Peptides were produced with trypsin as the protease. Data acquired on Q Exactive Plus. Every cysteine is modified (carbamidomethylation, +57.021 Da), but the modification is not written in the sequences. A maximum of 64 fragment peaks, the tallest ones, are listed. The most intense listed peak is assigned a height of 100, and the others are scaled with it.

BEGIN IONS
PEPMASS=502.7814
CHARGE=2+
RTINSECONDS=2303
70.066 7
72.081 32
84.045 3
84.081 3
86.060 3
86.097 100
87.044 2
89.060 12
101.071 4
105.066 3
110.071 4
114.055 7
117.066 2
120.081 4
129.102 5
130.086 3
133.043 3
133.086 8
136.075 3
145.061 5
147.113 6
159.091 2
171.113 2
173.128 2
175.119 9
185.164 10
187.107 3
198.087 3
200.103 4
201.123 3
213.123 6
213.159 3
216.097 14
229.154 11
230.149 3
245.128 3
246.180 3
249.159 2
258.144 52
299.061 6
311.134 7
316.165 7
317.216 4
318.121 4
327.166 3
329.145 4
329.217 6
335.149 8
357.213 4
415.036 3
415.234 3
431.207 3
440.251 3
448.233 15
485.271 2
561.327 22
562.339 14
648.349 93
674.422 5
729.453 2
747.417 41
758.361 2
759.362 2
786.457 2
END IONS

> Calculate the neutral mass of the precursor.
Mass (neutral) 1003.548 Da, computed as (m/z − 1.00728) × 2.

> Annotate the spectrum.
imm V 72.081, imm L/I 86.097, a2 117.066, imm C(cam) 133.043, b2 145.061, internal-GL 171.113, internal-SL-CO 173.128, y1 175.119, internal-LV-CO 185.164, internal-VS 187.107, internal-SL 201.123, internal-LV 213.159, a3 230.149, b3 258.144, y5-NH3²⁺ 316.165, y2-NH3 318.121, a4 329.217, y2 335.149, b4 357.213, y3-NH3 431.207, y3 448.233, y5 648.349, y6 747.417

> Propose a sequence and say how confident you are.
SGLVSLLCR (firm)

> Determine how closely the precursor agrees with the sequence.
Theoretical m/z = 502.7815, thus error = -0.2 ppm.